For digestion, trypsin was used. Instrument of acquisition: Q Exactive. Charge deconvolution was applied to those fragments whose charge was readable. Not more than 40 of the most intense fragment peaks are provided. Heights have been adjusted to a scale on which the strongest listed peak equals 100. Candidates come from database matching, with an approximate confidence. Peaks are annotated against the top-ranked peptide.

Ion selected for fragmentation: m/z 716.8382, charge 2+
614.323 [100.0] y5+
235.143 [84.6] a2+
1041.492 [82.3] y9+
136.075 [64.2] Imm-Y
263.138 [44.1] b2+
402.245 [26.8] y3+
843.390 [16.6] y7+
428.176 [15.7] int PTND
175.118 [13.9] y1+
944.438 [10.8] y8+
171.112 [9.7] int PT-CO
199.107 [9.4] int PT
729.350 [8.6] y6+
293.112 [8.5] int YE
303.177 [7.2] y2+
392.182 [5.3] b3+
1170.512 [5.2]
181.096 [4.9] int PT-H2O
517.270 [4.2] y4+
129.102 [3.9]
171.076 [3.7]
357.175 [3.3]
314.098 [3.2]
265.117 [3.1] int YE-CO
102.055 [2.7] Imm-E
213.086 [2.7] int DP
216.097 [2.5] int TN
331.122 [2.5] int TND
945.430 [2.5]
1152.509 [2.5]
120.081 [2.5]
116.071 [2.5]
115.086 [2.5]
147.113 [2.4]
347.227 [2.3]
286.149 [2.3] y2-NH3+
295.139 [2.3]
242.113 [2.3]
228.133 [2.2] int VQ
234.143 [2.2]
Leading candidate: VYEPTNDPDVQR
Est. probability: 0.99
Mods: none | Formula: C61H93N17O23 | Monoisotopic mass: 1431.6630 Da | Precursor error: -0.8 ppm | Share of listed intensity explained: 93% | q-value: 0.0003